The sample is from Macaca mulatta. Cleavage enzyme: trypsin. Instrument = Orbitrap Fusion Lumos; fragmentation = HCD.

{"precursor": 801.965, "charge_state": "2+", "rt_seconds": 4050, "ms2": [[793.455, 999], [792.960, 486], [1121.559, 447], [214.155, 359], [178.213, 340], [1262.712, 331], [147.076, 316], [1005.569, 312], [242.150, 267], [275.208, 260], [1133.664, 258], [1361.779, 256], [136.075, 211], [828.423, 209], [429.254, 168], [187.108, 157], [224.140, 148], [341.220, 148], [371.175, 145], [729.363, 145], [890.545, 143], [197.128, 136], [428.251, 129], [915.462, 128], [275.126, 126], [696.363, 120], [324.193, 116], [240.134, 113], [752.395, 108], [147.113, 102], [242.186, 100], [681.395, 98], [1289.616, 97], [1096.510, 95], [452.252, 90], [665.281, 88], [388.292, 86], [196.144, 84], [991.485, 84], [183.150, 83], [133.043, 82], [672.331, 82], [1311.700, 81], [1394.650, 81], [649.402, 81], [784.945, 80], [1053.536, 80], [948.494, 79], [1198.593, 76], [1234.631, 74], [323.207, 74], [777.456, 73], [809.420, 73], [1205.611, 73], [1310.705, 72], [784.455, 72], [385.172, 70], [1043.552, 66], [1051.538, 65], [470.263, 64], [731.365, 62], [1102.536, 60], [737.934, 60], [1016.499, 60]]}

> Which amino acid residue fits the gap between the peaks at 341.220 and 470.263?
Delta = 129.043; match: glutamate (E) (residue mass 129.043).

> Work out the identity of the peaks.
y(1) +K = 147.113, y(2) +K = 275.208, y(3) +L = 388.292, y(5) +NF = 649.402, y(6) +Q = 777.456, y(7) +L = 890.545, y(8) +D = 1005.569, y(9) +K = 1133.664, y(10) +E = 1262.712, y(11) +V = 1361.779, y(11) 2+ = 681.395, y(12) 2+ +L = 737.934, b(2) +QL = 242.150, b(3) +V = 341.220, b(4) +E = 470.263, b(2)-H2O = 224.140, b(3)-H2O = 323.207, b(3)-NH3 = 324.193, b(4)-H2O = 452.252, b(6)-NH3 = 696.363, b(9)-NH3 = 1051.538, b(11)-H2O = 1310.705, b(11)-NH3 = 1311.700, a(2) = 214.155, parent-H2O 2+ = 792.960, parent-NH3 2+ = 793.455, internal-LK = 242.186

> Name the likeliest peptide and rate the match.
QLVEKDLQNFLKK (confident, 99%)

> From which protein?
Protein S100 (S100A9, F7F8G8), residues 39 to 51.